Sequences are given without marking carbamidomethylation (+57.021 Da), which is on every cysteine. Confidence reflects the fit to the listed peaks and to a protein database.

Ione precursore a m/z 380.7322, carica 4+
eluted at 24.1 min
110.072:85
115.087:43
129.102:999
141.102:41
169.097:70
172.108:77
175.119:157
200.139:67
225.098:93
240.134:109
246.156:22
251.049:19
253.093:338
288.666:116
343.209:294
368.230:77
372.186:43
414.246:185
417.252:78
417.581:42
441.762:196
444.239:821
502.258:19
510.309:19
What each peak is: 175.119 (y1 +R), 246.156 (y2 +A), 343.209 (y3 +P), 172.108 (y3++), 414.246 (y4 +A), 441.762 (y9++), 417.252 (y13+++), 368.230 (b4), 510.309 (b6 +AA), 115.087 (a2), 240.134 (internal PAA)
Interpretation: AAKPAAKPAATKAPAR [near certain]
Modifications: none
Monoisotopic mass: 1518.8994 Da
Error: +0.2 ppm
Cleavages seen: 8 of 15
Precursor neutral mass: 1518.900 Da
Cleavage: one end was not made by the enzyme
Residues whose order the peaks leave open: A1-K3, P8-K12

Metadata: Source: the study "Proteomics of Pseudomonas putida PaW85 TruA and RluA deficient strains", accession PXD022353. organism=Pseudomonas putida KT2440. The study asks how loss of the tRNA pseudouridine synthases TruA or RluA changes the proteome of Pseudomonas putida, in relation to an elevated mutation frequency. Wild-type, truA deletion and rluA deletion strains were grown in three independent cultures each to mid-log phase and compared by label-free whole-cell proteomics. The sample: strain: PaW85 (KT2440 isogenic); material: whole cells; genotype: truA deletion; medium: M9 glucose + casamino acids; time: mid-log phase. Enzyme: trypsin. These spectra were measured on LTQ Orbitrap XL.